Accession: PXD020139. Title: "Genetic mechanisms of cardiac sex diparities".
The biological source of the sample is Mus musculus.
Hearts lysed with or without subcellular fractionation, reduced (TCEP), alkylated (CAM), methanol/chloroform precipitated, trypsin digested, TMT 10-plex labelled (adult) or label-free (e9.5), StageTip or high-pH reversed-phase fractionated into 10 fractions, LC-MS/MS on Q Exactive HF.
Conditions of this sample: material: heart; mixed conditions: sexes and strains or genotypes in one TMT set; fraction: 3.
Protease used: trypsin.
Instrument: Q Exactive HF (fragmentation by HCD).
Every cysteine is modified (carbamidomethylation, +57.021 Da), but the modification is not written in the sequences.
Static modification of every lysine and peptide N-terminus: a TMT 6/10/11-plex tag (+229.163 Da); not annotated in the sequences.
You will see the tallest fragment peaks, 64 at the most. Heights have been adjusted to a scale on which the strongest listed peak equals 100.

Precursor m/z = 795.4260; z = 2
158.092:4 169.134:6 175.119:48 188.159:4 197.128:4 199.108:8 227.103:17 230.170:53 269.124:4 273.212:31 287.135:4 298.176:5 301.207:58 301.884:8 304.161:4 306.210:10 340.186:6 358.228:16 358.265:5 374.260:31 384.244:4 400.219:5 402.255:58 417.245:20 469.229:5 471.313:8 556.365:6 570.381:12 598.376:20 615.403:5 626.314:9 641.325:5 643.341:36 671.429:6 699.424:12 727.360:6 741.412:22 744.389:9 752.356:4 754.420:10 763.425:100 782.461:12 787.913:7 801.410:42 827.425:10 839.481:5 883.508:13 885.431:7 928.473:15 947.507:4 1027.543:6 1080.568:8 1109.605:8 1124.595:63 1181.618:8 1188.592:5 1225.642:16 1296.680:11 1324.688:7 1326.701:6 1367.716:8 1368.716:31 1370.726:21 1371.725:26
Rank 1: ATPVTM(ox)TPEIER 99%
Precursor error: +2.6 ppm | Share of listed intensity explained: 69% | Backbone bonds with an ion: 9 of 11 | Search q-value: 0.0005 | Taxon: Mus musculus | Observed mass: 1588.837 Da | Order taken from the database: P3-V4, P8-E9
Ions assigned:
precursor-CH4SO++	763.425
y10-CH4SO	1124.595
b2	402.255
b1	301.207
tag ion	230.170
y1	175.119
y5	643.341
a2	374.260
a1	273.212
y3	417.245
b4	598.376
y11-CH4SO	1225.642
y8-CH4SO	928.473
b7-CH4SO	883.508
b5	699.424
b6-CH4SO	782.461
a4	570.381
y7-CH4SO	827.425
y5-NH3	626.314
y6	744.389
b9-CH4SO	1109.605
a3	471.313
a5	671.429
internal PEI	340.186
y9-CH4SO	1027.543
y6-NH3	727.360
y3-NH3	400.219
internal PEIE	469.229
internal TPV	298.176
y10	1188.592
b2-H2O	384.244
y2	304.161
y1-NH3	158.092
b7	947.507
y2-NH3	287.135